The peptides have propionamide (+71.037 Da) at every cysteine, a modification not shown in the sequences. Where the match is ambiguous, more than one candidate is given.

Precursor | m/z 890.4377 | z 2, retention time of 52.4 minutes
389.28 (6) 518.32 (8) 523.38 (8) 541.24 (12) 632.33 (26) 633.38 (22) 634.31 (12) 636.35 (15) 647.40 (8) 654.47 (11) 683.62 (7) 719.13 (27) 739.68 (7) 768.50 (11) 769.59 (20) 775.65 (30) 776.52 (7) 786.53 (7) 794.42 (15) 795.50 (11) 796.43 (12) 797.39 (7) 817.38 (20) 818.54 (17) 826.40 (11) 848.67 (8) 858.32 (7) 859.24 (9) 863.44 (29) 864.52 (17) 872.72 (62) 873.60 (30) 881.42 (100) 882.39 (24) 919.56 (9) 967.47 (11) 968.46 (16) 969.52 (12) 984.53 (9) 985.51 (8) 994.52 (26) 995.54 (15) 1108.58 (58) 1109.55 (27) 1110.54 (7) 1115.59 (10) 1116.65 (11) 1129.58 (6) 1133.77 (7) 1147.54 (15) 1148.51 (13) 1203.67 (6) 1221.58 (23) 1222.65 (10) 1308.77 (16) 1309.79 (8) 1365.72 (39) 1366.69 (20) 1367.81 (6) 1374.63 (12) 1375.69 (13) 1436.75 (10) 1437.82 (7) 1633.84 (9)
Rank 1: ETLAGSLNISM(+15.99)EELEK, secure
Modified residues: oxidation on M11
Molecular formula: C74H126N18O30S
Theoretical neutral mass: 1778.8608 Da
Precursor error: +0.0 ppm
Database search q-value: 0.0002
Observed mass: 1778.861 Da
Residues whose order the peaks leave open: E1-T2, I9-S10, L14-E15
Identified fragments: {"y3": 389.28, "y4": 518.32, "b6-H2O": 541.24, "y5": 647.40, "b7-H2O": 654.47, "y12++": 683.62, "y13++": 719.13, "b8-H2O": 768.50, "y14++": 775.65, "b8": 786.53, "y6": 794.42, "y7-H2O": 863.44, "y7-H2O iso1": 864.52, "b10-H2O": 968.46, "y8": 994.52, "y8 iso1": 995.54, "y9": 1108.58, "y9 iso1": 1109.55, "b11-H2O": 1115.59, "b11-NH3": 1116.65, "b11": 1133.77, "y10-H2O": 1203.67, "y10": 1221.58, "y10 iso1": 1222.65, "y11": 1308.77, "y11 iso1": 1309.79, "y12": 1365.72, "y12 iso1": 1366.69, "b13-NH3": 1374.63, "b13-NH3 iso1": 1375.69, "y13": 1436.75, "y13 iso1": 1437.82, "b15": 1633.84}

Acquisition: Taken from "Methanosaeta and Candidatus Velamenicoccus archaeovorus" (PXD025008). Sample conditions: run type: fraction series; organism: Methanosaeta and Candidatus Velamenicoccus archaeovorus (enrichment culture); material: cells; medium: methanogenic medium with limonene as carbon source; extract: 10 000 S pellet (10kS cells); fraction: gel slice 02. Proteolysis: trypsin. Precursors were fragmented using CID; instrument: LTQ Orbitrap Velos. Fragment tolerance: 0.5 m/z.